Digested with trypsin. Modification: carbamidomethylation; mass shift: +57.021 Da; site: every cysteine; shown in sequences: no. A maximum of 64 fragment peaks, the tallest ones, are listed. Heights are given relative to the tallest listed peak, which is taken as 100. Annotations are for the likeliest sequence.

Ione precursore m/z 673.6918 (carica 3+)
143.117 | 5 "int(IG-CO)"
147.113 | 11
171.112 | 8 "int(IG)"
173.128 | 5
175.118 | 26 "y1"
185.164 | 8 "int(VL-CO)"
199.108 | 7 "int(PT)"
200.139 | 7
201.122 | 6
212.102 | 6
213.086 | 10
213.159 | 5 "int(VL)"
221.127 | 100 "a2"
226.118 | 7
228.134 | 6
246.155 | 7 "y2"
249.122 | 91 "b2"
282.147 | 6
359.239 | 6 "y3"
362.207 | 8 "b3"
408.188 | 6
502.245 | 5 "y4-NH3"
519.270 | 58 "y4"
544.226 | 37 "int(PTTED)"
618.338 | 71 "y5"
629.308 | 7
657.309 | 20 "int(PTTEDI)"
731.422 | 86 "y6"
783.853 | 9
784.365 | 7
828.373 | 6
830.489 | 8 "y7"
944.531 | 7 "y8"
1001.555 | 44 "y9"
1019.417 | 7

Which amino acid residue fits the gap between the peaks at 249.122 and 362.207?
Peak-to-peak difference 113.085; matches leucine or isoleucine (L/I), residue mass 113.084.

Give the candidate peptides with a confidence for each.
TFIPTTEDIGNVLVCLAR - confident, 99%

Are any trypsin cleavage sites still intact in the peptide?
No missed sites.

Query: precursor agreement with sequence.
With a calculated m/z of 673.6908, the error comes to +1.4 ppm.

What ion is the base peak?
The ion observed at m/z 221.127 is a2. It represents the first 2 residues (TF), charge 1+, minus CO.